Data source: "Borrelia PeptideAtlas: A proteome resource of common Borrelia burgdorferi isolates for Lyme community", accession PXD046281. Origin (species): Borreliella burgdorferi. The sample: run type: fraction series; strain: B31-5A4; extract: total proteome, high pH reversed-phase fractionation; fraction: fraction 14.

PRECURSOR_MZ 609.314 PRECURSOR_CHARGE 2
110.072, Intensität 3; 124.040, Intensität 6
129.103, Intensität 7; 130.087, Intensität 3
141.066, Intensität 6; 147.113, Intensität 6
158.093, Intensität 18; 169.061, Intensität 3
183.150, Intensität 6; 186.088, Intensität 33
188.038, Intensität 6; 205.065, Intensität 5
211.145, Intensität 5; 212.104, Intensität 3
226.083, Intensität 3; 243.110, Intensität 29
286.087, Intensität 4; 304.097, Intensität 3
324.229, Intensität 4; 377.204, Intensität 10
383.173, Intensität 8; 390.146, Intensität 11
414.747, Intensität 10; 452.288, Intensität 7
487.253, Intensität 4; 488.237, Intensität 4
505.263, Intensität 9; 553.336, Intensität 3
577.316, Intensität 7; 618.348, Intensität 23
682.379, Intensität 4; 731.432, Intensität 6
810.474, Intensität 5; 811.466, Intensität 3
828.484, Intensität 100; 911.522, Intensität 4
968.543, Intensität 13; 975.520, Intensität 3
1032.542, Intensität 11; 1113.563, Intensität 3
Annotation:
y7 828.484
b2 186.088
b3 243.110
y5 618.348
a2 158.093
y9-CH4SO 968.543
y9 1032.542
b4 390.146
y7^2 414.747
y3 377.204
y4 505.263
y1-H2O 129.103
int PILQ 452.288
prec-CH4SO^2 577.316
int PI-CO 183.150
y6 731.432
y1 147.113
int GM[+15.9949] 205.065
int PI 211.145
y7-H2O 810.474
y4-NH3 488.237
int PILQTE 682.379
y8-CH4SO 911.522
int PIL 324.229
y4-H2O 487.253
b3-NH3 226.083
y8 975.520
y7-NH3 811.466
b2-NH3 169.061
y1-NH3 130.087
int PILQT 553.336
Peptide call: NAGM[+15.9949]PILQTEK, 99%
Mods: oxidation on M4; Chemical formula: C51H88N14O18S; Share of listed intensity explained: 90%